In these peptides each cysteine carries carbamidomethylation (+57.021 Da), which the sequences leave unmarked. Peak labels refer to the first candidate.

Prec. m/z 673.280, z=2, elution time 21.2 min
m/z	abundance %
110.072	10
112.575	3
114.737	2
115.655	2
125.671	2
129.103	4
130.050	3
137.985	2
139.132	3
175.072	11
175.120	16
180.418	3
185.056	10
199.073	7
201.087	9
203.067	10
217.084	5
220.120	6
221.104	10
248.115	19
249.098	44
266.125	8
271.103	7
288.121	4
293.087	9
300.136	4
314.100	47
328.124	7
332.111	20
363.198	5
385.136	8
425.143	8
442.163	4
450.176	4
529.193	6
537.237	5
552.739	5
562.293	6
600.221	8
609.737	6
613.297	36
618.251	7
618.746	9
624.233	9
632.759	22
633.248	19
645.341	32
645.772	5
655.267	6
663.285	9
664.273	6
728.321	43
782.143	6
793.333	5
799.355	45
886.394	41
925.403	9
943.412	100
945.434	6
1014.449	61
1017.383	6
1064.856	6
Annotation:
- 175.120: y1 +R
- 363.198: y3 +TS
- 613.297: y5 +SY
- 728.321: y6 +D
- 799.355: y7 +A
- 886.394: y8 +S
- 943.412: y9 +G
- 1014.449: y10 +A
- 203.067: b2 +DS
- 332.111: b3 +E
- 925.403: y9-H2O
- 185.056: b2-H2O
- 314.100: b3-H2O
- 385.136: b4-H2O
- 442.163: b5-H2O
- 529.193: b6-H2O
- 600.221: b7-H2O
- 175.072: a2
- 664.273: precursor-H2O++
- 199.073: internal SE-H2O
- 201.087: internal EA
- 217.084: internal SE
- 288.121: internal SEA
Peptide candidates:
1) DSEAGSADSYTSR (near certain, 99%)
Elemental formula: C52H80N16O26 | Share of listed intensity explained: 61% | Bond coverage: 9 of 12 | Organism: Homo sapiens | Order not fixed by the main ion series: D1-S2, S9-Y10, T11-S12

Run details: The material is from Homo sapiens. The technique used to fragment the peptides was HCD.